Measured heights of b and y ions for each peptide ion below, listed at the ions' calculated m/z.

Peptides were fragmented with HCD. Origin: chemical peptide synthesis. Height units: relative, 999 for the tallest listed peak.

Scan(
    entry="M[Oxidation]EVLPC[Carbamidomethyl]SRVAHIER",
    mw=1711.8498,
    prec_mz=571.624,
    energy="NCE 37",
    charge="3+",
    peakList=[(175.119, 300, "y1+"), (277.085, 170, "b2+"), (304.162, 20, "y2+"), (376.154, 160, "b3+"), (417.246, 30, "y3+"), (484.275, 30, "y8++"), (554.305, 40, "y4+"), (564.291, 70, "y9++"), (612.817, 999, "y10++"), (625.342, 50, "y5+"), (669.359, 549, "y11++"), (718.893, 460, "y12++"), (724.410, 90, "y6+"), (783.414, 150, "y13++")]
)

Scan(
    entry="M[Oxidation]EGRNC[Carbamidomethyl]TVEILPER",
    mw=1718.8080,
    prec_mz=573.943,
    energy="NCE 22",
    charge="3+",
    peakList=[(175.119, 60, "y1+"), (201.111, 70, "y3++"), (257.653, 70, "y4++"), (277.085, 60, "b2+"), (314.195, 30, "y5++"), (378.716, 60, "y6++"), (382.644, 70, "b6++"), (401.214, 919, "y3+"), (428.250, 60, "y7++"), (433.168, 450, "b7++"), (482.702, 400, "b8++"), (490.208, 20, "b4+"), (514.298, 579, "y4+"), (547.224, 949, "b9++"), (603.766, 410, "b10++"), (627.382, 609, "y5+"), (660.308, 130, "b11++"), (722.372, 220, "y12++"), (756.425, 999, "y6+"), (764.281, 40, "b6+"), (786.894, 60, "y13++"), (855.493, 200, "y7+"), (865.329, 130, "b7+"), (956.541, 20, "y8+"), (964.398, 120, "b8+"), (1093.440, 120, "b9+"), (1206.524, 40, "b10+"), (1319.608, 10, "b11+")]
)

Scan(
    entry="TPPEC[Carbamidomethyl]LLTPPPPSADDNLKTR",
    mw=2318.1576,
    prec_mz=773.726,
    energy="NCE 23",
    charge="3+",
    peakList=[(199.108, 69, "b2+"), (607.312, 138, "y11++"), (655.839, 172, "y12++"), (698.318, 34, "b6+"), (704.365, 999, "y13++"), (754.889, 103, "y14++"), (811.402, 103, "b7+"), (912.450, 241, "b8+"), (1061.036, 103, "y19++"), (1116.564, 138, "y10+"), (1213.617, 138, "y11+"), (1310.670, 69, "y12+"), (1407.723, 34, "y13+")]
)

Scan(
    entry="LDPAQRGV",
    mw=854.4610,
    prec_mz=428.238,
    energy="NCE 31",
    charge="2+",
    peakList=[(118.086, 10, "y1+"), (229.118, 120, "b2+"), (314.182, 999, "y6++"), (331.209, 40, "y3+"), (371.696, 20, "y7++"), (459.267, 290, "y4+"), (530.305, 679, "y5+"), (627.357, 879, "y6+"), (742.384, 50, "y7+")]
)

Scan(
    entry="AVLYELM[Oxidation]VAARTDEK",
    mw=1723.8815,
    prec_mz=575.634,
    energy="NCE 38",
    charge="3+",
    peakList=[(147.113, 376, "y1+"), (171.113, 999, "b2+"), (276.155, 451, "y2+"), (284.197, 183, "b3+"), (360.188, 86, "y6++"), (391.182, 64, "y3+"), (395.706, 21, "y7++"), (445.241, 54, "y8++"), (492.230, 54, "y4+"), (518.758, 140, "y9++"), (575.300, 215, "y10++"), (576.303, 32, "b5+"), (639.822, 150, "y11++"), (648.331, 107, "y5+"), (719.368, 290, "y6+"), (721.353, 150, "y12++"), (777.895, 43, "y13++"), (790.405, 741, "y7+"), (889.474, 580, "y8+"), (1036.509, 183, "y9+"), (1149.593, 86, "y10+"), (1278.636, 54, "y11+")]
)

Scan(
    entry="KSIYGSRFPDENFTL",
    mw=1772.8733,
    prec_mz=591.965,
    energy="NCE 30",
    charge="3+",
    peakList=[(132.102, 450, "y1+"), (216.134, 30, "b2+"), (233.150, 330, "y2+"), (329.218, 40, "b3+"), (396.722, 20, "b7++"), (470.256, 40, "b8++"), (492.282, 10, "b4+"), (518.782, 10, "b9++"), (576.296, 150, "b10++"), (640.817, 190, "b11++"), (641.807, 20, "y11++"), (697.839, 999, "b12++"), (771.373, 579, "b13++"), (821.897, 240, "b14++"), (939.505, 20, "b8+"), (1394.670, 20, "b12+")]
)

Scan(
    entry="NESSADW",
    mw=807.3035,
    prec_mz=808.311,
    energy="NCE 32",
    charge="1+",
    peakList=[(205.097, 170, "y1+"), (244.093, 999, "b2+"), (320.124, 410, "y2+"), (331.125, 200, "b3+"), (391.161, 60, "y3+"), (604.221, 100, "b6+")]
)

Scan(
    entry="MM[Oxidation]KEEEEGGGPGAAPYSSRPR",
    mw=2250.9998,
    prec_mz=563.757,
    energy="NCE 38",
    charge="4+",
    peakList=[(175.119, 50, "y1+"), (272.172, 100, "y2+"), (279.083, 60, "b2+"), (383.204, 20, "y6++"), (386.872, 410, "y11+++"), (407.178, 20, "b3+"), (431.730, 460, "y7++"), (462.178, 10, "b7++"), (467.249, 300, "y8++"), (502.767, 210, "y9++"), (515.305, 20, "y4+"), (531.278, 999, "y10++"), (579.804, 480, "y11++"), (602.337, 40, "y5+"), (608.315, 130, "y12++"), (636.826, 170, "y13++"), (665.337, 340, "y14++"), (729.858, 80, "y15++"), (765.400, 30, "y6+"), (858.900, 20, "y17++"), (862.453, 160, "y7+"), (923.422, 40, "y18++"), (933.490, 30, "y8+"), (1004.527, 10, "y9+"), (1061.549, 20, "y10+"), (1094.413, 10, "b10+")]
)

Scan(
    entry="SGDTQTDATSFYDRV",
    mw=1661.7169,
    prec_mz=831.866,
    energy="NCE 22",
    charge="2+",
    peakList=[(145.061, 30, "b2+"), (260.088, 150, "b3+"), (274.187, 160, "y2+"), (361.135, 380, "b4+"), (389.214, 290, "y3+"), (489.194, 500, "b5+"), (552.278, 569, "y4+"), (590.242, 330, "b6+"), (651.802, 100, "y11++"), (699.346, 380, "y5+"), (702.326, 270, "y12++"), (705.269, 270, "b7+"), (759.839, 60, "y13++"), (773.326, 280, "b14++"), (776.306, 330, "b8+"), (786.378, 839, "y6+"), (788.350, 40, "y14++"), (877.353, 300, "b9+"), (887.426, 729, "y7+"), (958.463, 480, "y8+"), (964.385, 90, "b10+"), (1073.490, 679, "y9+"), (1111.454, 90, "b11+"), (1174.537, 999, "y10+"), (1274.517, 70, "b12+"), (1302.596, 220, "y11+"), (1389.544, 30, "b13+"), (1403.644, 20, "y12+")]
)